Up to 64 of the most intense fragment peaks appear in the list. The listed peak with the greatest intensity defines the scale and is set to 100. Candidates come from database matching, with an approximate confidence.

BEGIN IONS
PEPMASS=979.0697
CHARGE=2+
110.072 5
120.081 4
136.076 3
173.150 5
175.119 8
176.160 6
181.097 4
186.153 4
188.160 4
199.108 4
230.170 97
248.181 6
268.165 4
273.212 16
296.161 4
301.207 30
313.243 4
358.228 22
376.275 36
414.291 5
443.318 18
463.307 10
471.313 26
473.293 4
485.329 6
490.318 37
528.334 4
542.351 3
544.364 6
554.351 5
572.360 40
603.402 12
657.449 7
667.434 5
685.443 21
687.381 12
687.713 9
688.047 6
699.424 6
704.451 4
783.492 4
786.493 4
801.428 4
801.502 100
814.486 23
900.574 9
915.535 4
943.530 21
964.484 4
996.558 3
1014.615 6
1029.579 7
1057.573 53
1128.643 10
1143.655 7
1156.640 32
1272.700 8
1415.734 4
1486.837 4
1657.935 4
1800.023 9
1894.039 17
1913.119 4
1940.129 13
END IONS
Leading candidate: [+229.1629]-AGLTIEENVPTINK[+229.1629], 99%
Calculated mass: 1956.1297 Da
Mass error: -2.5 ppm
Cleavages seen: 13 of 13
Precursor neutral mass: 1956.125 Da
Assigned peaks: 181.097: internal-PT-H2O | 199.108: internal-PT | 230.170: cleaved tag | 273.212: a(1) | 301.207: b(1) | 358.228: b(2) | 376.275: y(1) | 443.318: a(3) | 471.313: b(3) | 473.293: y(2)-NH3 | 490.318: y(2) | 544.364: a(4) | 554.351: b(4)-H2O | 572.360: b(4) | 603.402: y(3) | 657.449: a(5) | 667.434: b(5)-H2O | 685.443: b(5) | 704.451: y(4) | 783.492: y(5)-H2O | 786.493: a(6) | 801.502: y(5) | 814.486: b(6) | 900.574: y(6) | 915.535: a(7) | 943.530: b(7) | 1014.615: y(7) | 1029.579: a(8) | 1057.573: b(8) | 1128.643: a(9) | 1143.655: y(8) | 1156.640: b(9) | 1272.700: y(9) | 1486.837: y(11)

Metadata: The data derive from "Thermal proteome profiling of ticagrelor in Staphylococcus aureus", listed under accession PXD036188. The sample originates from Staphylococcus aureus. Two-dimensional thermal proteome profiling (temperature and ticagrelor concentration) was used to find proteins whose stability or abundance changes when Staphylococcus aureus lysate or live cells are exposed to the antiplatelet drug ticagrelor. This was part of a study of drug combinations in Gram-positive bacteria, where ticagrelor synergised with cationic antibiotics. Sample conditions: tmt mix: ticagrelor doses and temperatures (2D thermal proteome profiling). Protein cleavage by trypsin. The instrument in this experiment was Q Exactive.